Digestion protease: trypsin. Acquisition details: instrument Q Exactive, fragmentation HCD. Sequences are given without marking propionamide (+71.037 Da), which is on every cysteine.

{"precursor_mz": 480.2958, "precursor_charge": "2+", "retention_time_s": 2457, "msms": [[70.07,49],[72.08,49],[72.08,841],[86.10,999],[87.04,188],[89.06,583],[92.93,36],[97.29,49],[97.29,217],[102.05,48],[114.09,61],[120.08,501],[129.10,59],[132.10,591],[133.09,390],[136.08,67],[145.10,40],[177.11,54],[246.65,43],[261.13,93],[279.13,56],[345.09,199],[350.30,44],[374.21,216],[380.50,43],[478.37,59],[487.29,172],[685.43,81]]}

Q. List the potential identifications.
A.
#1 LM(+15.99)LLLEVI - 0.98

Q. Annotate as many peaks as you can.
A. 132.10 (y1 +I); 261.13 (b2 +LM(+15.99)); 374.21 (b3 +L); 487.29 (b4 +L); 114.09 (y1-H2O); 72.08 (immonium V); 86.10 (immonium L/I); 102.05 (immonium E)

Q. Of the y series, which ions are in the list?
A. y1.

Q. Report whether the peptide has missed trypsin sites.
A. Missed cleavages: none.